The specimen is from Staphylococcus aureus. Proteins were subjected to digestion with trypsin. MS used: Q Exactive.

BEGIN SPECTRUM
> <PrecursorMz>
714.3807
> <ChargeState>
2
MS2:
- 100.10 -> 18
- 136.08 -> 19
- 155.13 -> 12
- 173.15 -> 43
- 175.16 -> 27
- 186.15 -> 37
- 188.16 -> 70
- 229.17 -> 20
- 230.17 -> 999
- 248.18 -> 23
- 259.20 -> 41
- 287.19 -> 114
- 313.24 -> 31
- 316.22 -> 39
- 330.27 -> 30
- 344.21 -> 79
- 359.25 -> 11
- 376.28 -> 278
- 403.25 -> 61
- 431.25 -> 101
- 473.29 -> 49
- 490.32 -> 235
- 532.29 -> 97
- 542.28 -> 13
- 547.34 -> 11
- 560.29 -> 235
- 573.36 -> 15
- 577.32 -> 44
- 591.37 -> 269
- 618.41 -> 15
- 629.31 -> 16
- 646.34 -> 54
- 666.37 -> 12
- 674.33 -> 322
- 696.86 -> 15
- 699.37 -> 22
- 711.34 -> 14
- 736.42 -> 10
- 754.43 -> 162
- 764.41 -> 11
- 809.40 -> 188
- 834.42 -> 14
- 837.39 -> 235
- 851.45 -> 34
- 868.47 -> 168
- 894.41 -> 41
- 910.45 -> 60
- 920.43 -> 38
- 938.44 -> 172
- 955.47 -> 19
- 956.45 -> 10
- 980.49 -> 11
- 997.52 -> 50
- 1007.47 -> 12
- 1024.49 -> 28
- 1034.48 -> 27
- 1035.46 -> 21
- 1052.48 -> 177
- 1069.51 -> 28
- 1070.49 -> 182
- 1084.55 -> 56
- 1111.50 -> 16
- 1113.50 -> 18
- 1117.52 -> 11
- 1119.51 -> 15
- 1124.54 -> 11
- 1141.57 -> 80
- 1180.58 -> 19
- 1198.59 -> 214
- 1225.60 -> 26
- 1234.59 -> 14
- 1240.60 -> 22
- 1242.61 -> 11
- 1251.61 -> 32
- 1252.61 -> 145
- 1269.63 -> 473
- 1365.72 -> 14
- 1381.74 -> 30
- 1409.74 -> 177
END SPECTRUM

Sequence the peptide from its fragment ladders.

The precursor's neutral mass is 1426.747 Da, given m/z 714.3807 and charge 2+.

y series, reading in from the C-terminus, initial value water plus a proton (19.018):
y1 376.28: +357.26 = K(+229.16)
y2 490.32: +114.04 = N
y3 591.37: +101.05 = T
y4 754.43: +163.06 = Y
y5 868.47: +114.04 = N
y6 997.52: +129.05 = E
y7 1084.55: +87.03 = S
y8 1141.57: +57.02 = G
The last y ion falls 286.18 short of MH+, which corresponds to G with the terminal +229.16

Starting from a proton (1.007), the b series reads from the N-terminus:
b1 287.19: +286.18 = G with the terminal +229.16
b2 344.21: +57.02 = G
b3 431.25: +87.04 = S
b4 560.29: +129.04 = E
b5 674.33: +114.04 = N
b6 837.39: +163.06 = Y
b7 938.44: +101.05 = T
b8 1052.48: +114.04 = N
Step from the last b ion to MH+ less water: 357.26 = K(+229.16)

Peptide match (+229.16)-GGSENYTNK(+229.16); calc. mass 1426.746 Da.

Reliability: near certain, 99%
Assignments:
| m/z | ion |
|---|---|
| 376.28 | y1 |
| 490.32 | y2 |
| 591.37 | y3 |
| 754.43 | y4 |
| 868.47 | y5 |
| 997.52 | y6 |
| 1084.55 | y7 |
| 1141.57 | y8 |
| 287.19 | b1 |
| 344.21 | b2 |
| 431.25 | b3 |
| 560.29 | b4 |
| 674.33 | b5 |
| 837.39 | b6 |
| 938.44 | b7 |
| 1052.48 | b8 |
| 359.25 | y1-17 |
| 473.29 | y2-17 |
| 573.36 | y3-18 |
| 736.42 | y4-18 |
| 851.45 | y5-17 |
| 980.49 | y6-17 |
| 1124.54 | y8-17 |
| 542.28 | b4-18 |
| 920.43 | b7-18 |
| 1034.48 | b8-18 |
| 1035.46 | b8-17 |
| 259.20 | a1 |
| 316.22 | a2 |
| 403.25 | a3 |
| 532.29 | a4 |
| 646.34 | a5 |
| 809.40 | a6 |
| 910.45 | a7 |
| 1024.49 | a8 |
| 136.08 | imm. Y |
| 230.17 | intact tag |